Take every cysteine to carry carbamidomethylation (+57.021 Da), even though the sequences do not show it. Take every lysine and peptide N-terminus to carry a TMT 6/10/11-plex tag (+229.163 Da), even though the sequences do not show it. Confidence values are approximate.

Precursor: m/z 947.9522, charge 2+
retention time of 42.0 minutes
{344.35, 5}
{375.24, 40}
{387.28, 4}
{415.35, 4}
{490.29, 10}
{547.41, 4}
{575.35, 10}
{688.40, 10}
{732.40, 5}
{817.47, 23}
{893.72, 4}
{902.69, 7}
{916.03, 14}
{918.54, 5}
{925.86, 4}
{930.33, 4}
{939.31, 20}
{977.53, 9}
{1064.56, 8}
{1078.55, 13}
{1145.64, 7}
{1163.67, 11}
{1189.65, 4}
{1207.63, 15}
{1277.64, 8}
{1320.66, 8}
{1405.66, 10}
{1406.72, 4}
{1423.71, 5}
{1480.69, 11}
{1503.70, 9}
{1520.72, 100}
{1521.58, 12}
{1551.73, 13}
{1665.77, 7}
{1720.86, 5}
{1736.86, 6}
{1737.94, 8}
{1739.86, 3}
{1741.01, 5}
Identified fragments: y3 +SIR 375.24, y4 +N[+0.9840] 490.29, y6 +NQ 732.40, y8 +SV 918.54, y9 +C 1078.55, y10 +E 1207.63, y11 +I 1320.66, y12 +C 1480.69, y13 +A 1551.73, b1 +N 344.35, b2 +A 415.35, b3 +C 575.35, b4 +I 688.40, b5 +E 817.47, b6 +C 977.53, b7 +S 1064.56, b8 +V 1163.67, b9 +N 1277.64, b10 +Q 1405.66, b11 +N[+0.9840] 1520.72, b13 +SI 1720.86, y10-H2O 1189.65, b8-H2O 1145.64, b11-NH3 1503.70, a2 387.28, a3 547.41, prec-H2O++ 939.31, b10 13C 1406.72, b11 13C 1521.58
Likeliest peptide: NACIECSVNQN[+0.9840]SIR, firm, 98%
Calculated mass: 1893.8876 Da
Precursor error: +1.2 ppm
Explained intensity: 85%
Bond coverage: 12 of 13
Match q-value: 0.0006
Protein: Ataxin-10 (ATXN10, Q9UBB4)
Protein positions: 90-103
Order taken from the database: S12-I13

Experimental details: The material is from Homo sapiens. Sample conditions: run type: fraction series; strain: Jurkat; material: cells; health: T-cell acute lymphoblastic leukemia cell line; time: 4 hours; tmt channels: vehicle (DMSO) x3, ALV1 1 µM, ALV2 1 µM; fraction: 19. Digest: trypsin. The instrument was Orbitrap Fusion Lumos, and the fragmentation method was CID. Expect fragment mass errors of up to 0.5 m/z.